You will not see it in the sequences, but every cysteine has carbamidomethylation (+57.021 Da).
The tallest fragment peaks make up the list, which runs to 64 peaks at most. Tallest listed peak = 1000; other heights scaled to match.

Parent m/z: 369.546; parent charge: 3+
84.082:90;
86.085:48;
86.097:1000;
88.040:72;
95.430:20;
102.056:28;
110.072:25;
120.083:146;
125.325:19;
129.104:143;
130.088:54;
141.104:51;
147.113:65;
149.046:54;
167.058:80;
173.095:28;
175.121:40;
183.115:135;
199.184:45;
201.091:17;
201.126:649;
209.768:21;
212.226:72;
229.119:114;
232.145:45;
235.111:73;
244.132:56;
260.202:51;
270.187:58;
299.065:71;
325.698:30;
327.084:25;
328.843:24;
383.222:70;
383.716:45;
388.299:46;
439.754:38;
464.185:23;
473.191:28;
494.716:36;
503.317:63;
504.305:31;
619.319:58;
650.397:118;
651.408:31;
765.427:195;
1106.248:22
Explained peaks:
147.11: y1
260.20: y2
388.30: y3
503.32: y4
650.40: y5
325.70: y5(2+)
765.43: y6
439.75: y7(2+)
229.12: b2
129.10: y1-H2O
130.09: y1-NH3
88.04: a1
201.13: a2
244.13: int(DK)
84.08: Imm-K-NH3
86.10: Imm-L/I
120.08: Imm-F
Best hit: DLIDFDKLK (confidence 0.99)
Modifications: none
Elemental formula: C51H83N11O16
Calculated mass: 1105.6019 Da
Share of listed intensity explained: 69%
Cleavages seen: 7 of 8
Cleavage: one end was not made by the enzyme

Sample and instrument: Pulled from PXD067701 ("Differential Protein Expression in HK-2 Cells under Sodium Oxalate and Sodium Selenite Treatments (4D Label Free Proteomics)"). Sample: Homo sapiens. The proteins had been digested by trypsin. Note that the data were acquired on Q Exactive with HCD fragmentation.